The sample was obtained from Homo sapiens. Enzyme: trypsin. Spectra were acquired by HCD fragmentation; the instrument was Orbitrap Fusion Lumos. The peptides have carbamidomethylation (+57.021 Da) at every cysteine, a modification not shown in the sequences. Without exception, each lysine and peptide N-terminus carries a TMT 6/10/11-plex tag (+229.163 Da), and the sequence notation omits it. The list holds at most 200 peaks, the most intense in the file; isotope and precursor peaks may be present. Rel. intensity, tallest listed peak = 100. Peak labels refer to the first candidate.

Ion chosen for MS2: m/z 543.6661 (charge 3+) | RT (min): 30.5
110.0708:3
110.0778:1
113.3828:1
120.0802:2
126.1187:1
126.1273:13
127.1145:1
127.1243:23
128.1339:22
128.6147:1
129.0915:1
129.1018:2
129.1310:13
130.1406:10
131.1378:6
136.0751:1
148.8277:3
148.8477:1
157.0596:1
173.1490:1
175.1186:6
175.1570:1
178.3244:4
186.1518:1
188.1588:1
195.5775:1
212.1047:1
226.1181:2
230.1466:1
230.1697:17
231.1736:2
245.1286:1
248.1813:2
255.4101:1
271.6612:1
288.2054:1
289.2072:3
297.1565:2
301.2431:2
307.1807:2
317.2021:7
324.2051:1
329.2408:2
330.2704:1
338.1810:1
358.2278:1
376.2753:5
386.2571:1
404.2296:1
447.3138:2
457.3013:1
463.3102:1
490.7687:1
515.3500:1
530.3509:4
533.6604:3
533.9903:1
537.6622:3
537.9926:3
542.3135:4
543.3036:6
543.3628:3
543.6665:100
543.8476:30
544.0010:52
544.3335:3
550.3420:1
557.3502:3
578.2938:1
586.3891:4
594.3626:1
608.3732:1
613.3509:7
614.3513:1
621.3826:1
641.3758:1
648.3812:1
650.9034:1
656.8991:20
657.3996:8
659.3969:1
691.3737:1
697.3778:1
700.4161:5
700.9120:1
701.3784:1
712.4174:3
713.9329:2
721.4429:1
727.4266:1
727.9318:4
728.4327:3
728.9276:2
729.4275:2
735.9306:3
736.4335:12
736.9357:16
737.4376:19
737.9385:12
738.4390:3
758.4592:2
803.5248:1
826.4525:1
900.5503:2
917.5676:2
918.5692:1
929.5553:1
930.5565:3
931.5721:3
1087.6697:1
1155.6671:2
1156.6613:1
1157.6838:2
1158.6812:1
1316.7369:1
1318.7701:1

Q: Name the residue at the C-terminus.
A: Arginine (R)

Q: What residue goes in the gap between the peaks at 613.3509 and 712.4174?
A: Between the peaks lies a gap of 99.0665, matching valine (V), for which the residue mass is 99.0684.

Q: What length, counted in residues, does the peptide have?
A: Residue count: 11.

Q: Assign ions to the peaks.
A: 175.12 (y1), 803.52 (y5), 917.57 (y6), 1087.67 (y8), 608.37 (y9 2+), 656.90 (y10 2+), 317.20 (b1), 613.35 (b4), 712.42 (b5), 826.45 (b6), 727.93 (b10 2+), 515.35 (y2-NH3), 586.39 (y3-NH3), 900.55 (y6-NH3), 648.38 (y10-NH3 2+), 289.21 (a1), 386.26 (a2), 537.66 (prec-H2O 3+), 537.99 (prec-NH3 3+), 543.67 (prec 3+), 297.16 (PQA internal), 230.17 (cleaved tag), 126.12 (reporter ion), 126.13 (reporter ion), 127.12 (reporter ion), 128.13 (reporter ion), 129.13 (reporter ion), 130.14 (reporter ion), 131.14 (reporter ion), 231.17 (cleaved tag isotope), 544.00 (prec 3+ isotope), 544.33 (prec 3+ 2nd isotope), 614.35 (b4 isotope), 657.40 (y10 2+ isotope), 728.43 (b10 2+ isotope), 728.93 (b10 2+ 2nd isotope), 729.43 (b10 2+ 3rd isotope), 918.57 (y6 isotope)

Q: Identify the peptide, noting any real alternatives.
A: {"SPQAVNSIAKR": "confident"}

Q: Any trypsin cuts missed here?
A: 1, on the C-terminal side of K10.

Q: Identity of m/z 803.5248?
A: The peak at m/z 803.5248 is y5: the last 5 residues (SIAKR), charge 1+.

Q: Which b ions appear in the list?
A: b1, b4, b5, b6 and b10.

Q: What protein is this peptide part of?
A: Sorcin (SRI, P30626), residues 137 to 147.